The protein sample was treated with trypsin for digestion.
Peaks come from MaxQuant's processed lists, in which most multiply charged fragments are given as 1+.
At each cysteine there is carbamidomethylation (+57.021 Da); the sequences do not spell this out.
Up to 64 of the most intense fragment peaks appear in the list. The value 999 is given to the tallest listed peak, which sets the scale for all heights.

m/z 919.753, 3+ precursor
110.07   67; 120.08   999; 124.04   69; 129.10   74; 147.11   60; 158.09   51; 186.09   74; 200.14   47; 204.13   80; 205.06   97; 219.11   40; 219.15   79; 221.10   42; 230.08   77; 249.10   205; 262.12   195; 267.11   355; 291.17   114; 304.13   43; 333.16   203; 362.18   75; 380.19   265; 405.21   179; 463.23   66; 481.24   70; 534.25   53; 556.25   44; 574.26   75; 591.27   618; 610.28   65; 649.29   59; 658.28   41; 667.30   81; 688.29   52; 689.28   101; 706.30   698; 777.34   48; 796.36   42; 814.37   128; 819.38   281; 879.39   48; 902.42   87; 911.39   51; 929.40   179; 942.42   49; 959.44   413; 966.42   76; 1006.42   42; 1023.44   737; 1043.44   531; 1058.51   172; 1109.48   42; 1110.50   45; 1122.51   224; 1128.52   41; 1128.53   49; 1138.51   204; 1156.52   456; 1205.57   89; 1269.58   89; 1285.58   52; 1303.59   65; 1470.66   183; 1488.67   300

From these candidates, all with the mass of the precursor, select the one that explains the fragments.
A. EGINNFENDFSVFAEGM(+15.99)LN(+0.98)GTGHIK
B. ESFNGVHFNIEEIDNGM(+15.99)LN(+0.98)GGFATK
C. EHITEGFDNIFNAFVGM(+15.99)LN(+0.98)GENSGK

Candidate C, EHITEGFDNIFNAFVGM(+15.99)LN(+0.98)GENSGK. Count of matched b and y ions: 1 for A, 1 for B and 23 for C.

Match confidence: 0.99
Peak labels: 110.07 is imm(H) | 120.08 is imm(F) | 129.10 is y1-18 | 147.11 is y1 | 158.09 is int. NA-28 | 186.09 is int. NA | 204.13 is y2 | 205.06 is int. GM(+15.99) | 219.11 is int. AF | 230.08 is int. DN | 249.10 is b2-18 | 262.12 is int. FN | 267.11 is b2 | 291.17 is y3 | 304.13 is int. VGM(+15.99) | 333.16 is int. FNA | 362.18 is b3-18 | 380.19 is b3 | 405.21 is y4 | 463.23 is b4-18 | 481.24 is b4 | 534.25 is y5 | 591.27 is y6 | 610.28 is b5 | 649.29 is b6-18 | 667.30 is b6 | 688.29 is y7-18 | 689.28 is y7-17 | 706.30 is y7 | 796.36 is b7-18 | 814.37 is b7 | 819.38 is y8 | 902.42 is y9-64 | 911.39 is b8-18 | 929.40 is b8 | 959.44 is y10-64 | 966.42 is y9 | 1023.44 is y10 | 1043.44 is b9 | 1058.51 is y11-64 | 1122.51 is y11 | 1128.53 is a10 | 1138.51 is b10-18 | 1156.52 is b10 | 1205.57 is y12-64 | 1269.58 is y12 | 1285.58 is b11-18 | 1303.59 is b11 | 1470.66 is b13-18 | 1488.67 is b13